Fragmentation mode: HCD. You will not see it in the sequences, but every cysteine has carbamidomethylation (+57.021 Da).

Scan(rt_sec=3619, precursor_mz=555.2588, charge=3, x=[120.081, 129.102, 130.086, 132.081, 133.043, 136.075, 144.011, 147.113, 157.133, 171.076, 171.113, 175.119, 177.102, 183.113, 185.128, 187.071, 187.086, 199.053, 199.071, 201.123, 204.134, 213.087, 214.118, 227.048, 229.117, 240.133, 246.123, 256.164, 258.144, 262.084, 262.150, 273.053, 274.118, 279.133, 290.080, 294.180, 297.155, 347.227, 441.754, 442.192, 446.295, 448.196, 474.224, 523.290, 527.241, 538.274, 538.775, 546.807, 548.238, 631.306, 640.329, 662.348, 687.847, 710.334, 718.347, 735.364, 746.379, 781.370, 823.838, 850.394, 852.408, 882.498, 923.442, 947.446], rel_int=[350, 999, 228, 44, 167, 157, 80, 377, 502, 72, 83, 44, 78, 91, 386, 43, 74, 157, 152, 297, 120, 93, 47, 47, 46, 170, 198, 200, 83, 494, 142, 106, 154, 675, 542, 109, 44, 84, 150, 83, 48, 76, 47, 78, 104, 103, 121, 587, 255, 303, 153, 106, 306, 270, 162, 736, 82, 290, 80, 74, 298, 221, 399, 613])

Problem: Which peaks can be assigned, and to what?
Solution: 120.081 = imm F, 129.102 = y1-H2O, 130.086 = y1-NH3, 133.043 = a1, 147.113 = y1, 262.084 = a2, 262.150 = y4 2+, 290.080 = b2, 294.180 = y2, 442.192 = PDQT internal, 474.224 = y8 2+, 523.290 = y4, 538.274 = y9 2+, 538.775 = y9 2+ M+1, 631.306 = y11 2+, 687.847 = y12 2+, 735.364 = y6, 850.394 = y7, 947.446 = y8

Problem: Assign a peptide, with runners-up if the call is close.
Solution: CEIGEKPDPDQTFK
Assignment confidence: secure
Other possibilities: none in contention

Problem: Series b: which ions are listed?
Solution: b2.